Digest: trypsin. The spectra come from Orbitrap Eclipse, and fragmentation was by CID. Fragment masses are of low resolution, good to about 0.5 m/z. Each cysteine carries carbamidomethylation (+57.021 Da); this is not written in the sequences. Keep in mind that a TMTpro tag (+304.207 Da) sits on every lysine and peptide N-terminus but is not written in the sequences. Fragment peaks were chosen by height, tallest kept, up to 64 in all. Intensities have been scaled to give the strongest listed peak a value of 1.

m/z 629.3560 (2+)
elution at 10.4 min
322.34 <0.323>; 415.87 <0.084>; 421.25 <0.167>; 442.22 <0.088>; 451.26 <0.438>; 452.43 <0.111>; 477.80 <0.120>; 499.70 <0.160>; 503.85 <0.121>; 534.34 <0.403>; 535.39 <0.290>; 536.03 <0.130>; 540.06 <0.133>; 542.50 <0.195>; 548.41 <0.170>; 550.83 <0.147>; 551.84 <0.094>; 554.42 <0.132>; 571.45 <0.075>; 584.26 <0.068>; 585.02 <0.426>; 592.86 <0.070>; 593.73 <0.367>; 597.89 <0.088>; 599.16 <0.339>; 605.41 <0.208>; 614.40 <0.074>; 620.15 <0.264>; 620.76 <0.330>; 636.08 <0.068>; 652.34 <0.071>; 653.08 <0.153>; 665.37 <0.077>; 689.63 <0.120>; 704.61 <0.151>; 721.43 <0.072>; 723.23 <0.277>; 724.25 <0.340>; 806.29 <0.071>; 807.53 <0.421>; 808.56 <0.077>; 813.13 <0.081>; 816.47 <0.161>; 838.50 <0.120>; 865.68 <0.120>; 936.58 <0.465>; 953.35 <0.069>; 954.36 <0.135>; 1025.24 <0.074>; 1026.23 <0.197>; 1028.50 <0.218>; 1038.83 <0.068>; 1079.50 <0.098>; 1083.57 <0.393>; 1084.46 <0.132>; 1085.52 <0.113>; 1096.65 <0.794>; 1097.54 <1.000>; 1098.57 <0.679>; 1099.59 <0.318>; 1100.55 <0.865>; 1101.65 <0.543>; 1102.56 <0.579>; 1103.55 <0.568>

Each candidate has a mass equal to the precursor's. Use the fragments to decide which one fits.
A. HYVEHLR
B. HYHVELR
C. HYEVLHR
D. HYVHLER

Option D. Matched b and y ions per candidate: 8 for A, 7 for B, 6 for C and 11 for D.

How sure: almost certain, 98%
Assigned peaks: 936.58 -> b5-H2O | 1083.57 -> b6 | 620.76 -> parent-H2O^2 | 605.41 -> b2 | 542.50 -> b6^2 | 816.47 -> y6 | 704.61 -> b3 | 954.36 -> b5 | 554.42 -> y4 | 1084.46 -> b6 13C | 442.22 -> b1